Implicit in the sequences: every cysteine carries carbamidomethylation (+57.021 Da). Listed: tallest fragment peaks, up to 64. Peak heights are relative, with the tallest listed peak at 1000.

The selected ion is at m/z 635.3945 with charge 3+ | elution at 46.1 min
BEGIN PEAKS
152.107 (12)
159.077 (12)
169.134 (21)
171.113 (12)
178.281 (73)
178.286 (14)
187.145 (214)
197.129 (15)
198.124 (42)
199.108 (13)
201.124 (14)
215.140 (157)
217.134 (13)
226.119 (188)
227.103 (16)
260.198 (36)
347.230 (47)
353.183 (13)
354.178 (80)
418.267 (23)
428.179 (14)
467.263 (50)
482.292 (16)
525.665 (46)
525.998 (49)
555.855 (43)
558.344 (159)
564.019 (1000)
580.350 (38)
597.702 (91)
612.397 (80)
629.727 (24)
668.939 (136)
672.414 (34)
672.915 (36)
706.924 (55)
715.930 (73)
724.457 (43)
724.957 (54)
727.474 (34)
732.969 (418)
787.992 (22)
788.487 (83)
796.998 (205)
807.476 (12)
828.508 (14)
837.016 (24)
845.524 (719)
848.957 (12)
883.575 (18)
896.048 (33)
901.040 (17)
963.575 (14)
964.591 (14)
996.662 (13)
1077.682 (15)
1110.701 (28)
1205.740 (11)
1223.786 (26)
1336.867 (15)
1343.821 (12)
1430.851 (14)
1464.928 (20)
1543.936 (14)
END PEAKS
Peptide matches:
1. ITPQQLINIRPVIASIK [99%]
Modified residues: none; Share of listed intensity explained: 84%; Backbone bonds with an ion: 13 of 16
Peak assignments: 159.077: int(AS), 171.113: int(TP-CO), 187.145: a2+, 197.129: b2-H2O+, 198.124: int(PQ-CO), 199.108: int(TP), 201.124: y4-NH3++, 215.140: b2+, 226.119: int(PQ), 260.198: y2+, 347.230: y3+, 354.178: int(PQQ), 418.267: y4+, 467.263: int(PQQL), 555.855: y10++, 564.019: y15+++, 580.350: b10-H2O++, 597.702: y16+++, 612.397: y11++, 629.727: parent-NH3+++, 668.939: y12++, 724.457: y13-NH3++, 724.957: y13-NH3++ isotope, 727.474: y7+, 732.969: y13++, 787.992: y14-H2O++, 788.487: y14-NH3++, 796.998: y14++, 837.016: y15-NH3++, 845.524: y15++, 883.575: y8+, 896.048: y16++, 996.662: y9+, 1110.701: y10+, 1223.786: y11+, 1336.867: y12+, 1464.928: y13+

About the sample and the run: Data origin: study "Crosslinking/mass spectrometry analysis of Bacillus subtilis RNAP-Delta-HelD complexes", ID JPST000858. Crosslinking mass spectrometry was used to probe how binding of the delta subunit and HelD reshapes Bacillus subtilis RNA polymerase. RNAP purified from a helD/rpoE deletion strain was assembled alone, with delta, with HelD, or with both. Each complex was crosslinked with sulfo-SDA and analysed unfractionated and as size-exclusion fractions enriched for crosslinked peptides. Conditions of this sample: organism: Bacillus subtilis; material: purified RNA polymerase complex; genotype: RNAP from helD and rpoE (delta) deletion strain; treatment: delta and HelD added; extract: SEC-enriched crosslinked peptides; fraction: SEC fraction 7. The digestion used trypsin. Note that the instrument was Orbitrap Fusion Lumos.